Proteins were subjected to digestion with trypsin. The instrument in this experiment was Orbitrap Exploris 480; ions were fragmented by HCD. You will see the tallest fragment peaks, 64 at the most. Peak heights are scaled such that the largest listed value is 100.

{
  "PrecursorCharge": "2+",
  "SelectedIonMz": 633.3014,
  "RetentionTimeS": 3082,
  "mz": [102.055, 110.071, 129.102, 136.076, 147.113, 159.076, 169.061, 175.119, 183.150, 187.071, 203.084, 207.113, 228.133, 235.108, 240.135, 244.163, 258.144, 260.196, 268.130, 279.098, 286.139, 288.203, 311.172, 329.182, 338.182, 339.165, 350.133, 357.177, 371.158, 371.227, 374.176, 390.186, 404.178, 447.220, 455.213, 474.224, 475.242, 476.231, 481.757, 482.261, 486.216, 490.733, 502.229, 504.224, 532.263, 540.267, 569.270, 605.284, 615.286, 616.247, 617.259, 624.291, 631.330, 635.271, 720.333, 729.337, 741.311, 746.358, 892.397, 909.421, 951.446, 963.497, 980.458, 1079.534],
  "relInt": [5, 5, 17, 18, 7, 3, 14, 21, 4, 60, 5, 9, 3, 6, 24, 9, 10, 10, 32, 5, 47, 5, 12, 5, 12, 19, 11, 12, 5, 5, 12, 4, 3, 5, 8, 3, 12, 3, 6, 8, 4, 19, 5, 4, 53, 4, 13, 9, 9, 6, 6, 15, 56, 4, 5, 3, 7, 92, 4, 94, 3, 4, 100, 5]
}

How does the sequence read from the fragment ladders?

The neutral mass is 1264.588 Da for the 2+ precursor at m/z 633.3014.

y series, read from the C-terminus, starting from water plus a proton (19.018):
y1 175.119: +156.101 = R
y2 338.182: +163.063 = Y
y3 475.242: +137.060 = H
y4 532.263: +57.021 = G
y5 631.330: +99.067 = V
y6 746.358: +115.028 = D
y7 909.421: +163.063 = Y
y8 980.458: +71.037 = A
y9 1079.534: +99.076 = V
Last y -> MH+ (whole peptide): 186.06 = tentatively W, or A + D, or E + G, order unknown

Take a proton (1.007) as the start and read the b series from the N-terminus:
b ion 187.071: +186.064 = tentatively W, or A + D, or E + G, order unknown
b ion 286.139: +99.068 = V
b ion 357.177: +71.038 = A
b ion 635.271: +278.094 = tentatively D + Y, or F + M, or M + M(+15.99), order unknown

Partial sequence: <186.064>VAYDVGHYR.

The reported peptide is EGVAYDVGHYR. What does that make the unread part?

186.064: EG, 186.064 by calculation
Peptide mass: 1264.584 Da (calculated).

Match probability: 99%
Fragment annotation: 102.055 a1; 110.071 imm H; 136.076 imm Y; 159.076 a2; 169.061 b2-H2O; 175.119 y1; 187.071 b2; 207.113 int AY-CO; 228.133 int GVA; 235.108 int AY; 258.144 a3; 268.130 b3-H2O; 279.098 int YD; 286.139 b3; 329.182 a4; 338.182 y2; 339.165 b4-H2O; 350.133 int AYD; 357.177 b4; 455.213 y7++; 475.242 y3; 490.733 y8++; 502.229 b5-H2O; 532.263 y4; 540.267 y9++; 617.259 b6-H2O; 624.291 prec-H2O++; 631.330 y5; 635.271 b6; 729.337 y6-NH3; 746.358 y6; 892.397 y7-NH3; 909.421 y7; 980.458 y8; 1079.534 y9